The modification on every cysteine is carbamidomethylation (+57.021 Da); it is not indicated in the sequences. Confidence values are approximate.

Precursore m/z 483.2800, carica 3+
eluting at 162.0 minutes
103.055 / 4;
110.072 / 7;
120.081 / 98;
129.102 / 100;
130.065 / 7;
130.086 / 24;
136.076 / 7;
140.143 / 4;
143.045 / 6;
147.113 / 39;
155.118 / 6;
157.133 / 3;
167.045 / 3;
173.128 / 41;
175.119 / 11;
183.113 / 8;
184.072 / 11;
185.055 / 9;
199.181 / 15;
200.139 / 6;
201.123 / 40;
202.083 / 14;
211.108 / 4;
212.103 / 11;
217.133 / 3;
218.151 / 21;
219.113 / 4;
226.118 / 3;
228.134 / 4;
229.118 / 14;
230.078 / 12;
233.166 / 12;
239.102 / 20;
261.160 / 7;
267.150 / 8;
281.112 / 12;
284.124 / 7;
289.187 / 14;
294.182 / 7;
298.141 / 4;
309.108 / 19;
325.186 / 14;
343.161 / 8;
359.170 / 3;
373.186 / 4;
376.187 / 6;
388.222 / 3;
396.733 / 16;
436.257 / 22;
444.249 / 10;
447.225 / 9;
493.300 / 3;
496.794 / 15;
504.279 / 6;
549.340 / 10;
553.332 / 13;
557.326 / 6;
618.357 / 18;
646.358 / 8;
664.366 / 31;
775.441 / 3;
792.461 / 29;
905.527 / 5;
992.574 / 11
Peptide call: NDLISIKDIFAAK 0.90
Elemental formula: C66H110N16O20 | Error: +6.9 ppm | Share of listed intensity explained: 66% | Bond coverage: 10 of 12 | From protein: Protein NOXP20 (FAM114A1, Q8IWE2) | Taxon: Homo sapiens | Precursor neutral mass: 1446.818 Da
What each peak is: {"120.081": "immonium F", "129.102": "y1-H2O", "130.086": "y1-NH3", "147.113": "y1", "200.139": "y2-H2O", "201.123": "y2-NH3", "202.083": "a2", "218.151": "y2", "219.113": "internal FA", "229.118": "internal DL", "230.078": "b2", "233.166": "internal IF-CO", "261.160": "internal IF", "289.187": "y3", "343.161": "b3", "376.187": "internal DIF", "388.222": "y7-NH3++", "396.733": "y7++", "436.257": "y4", "447.225": "internal DIFA", "496.794": "y9++", "504.279": "internal KDIF", "549.340": "y5", "553.332": "y10++", "646.358": "y6-H2O", "664.366": "y6", "775.441": "y7-NH3", "792.461": "y7", "992.574": "y9"}

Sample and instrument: The specimen is from Homo sapiens. Sample details: material: primary fibroblasts; treatment: interleukin 1-beta; extract: cytoplasmic fraction; method: Q Exactive, data-dependent, label-free. Protease: trypsin. Fragmentation was done with HCD.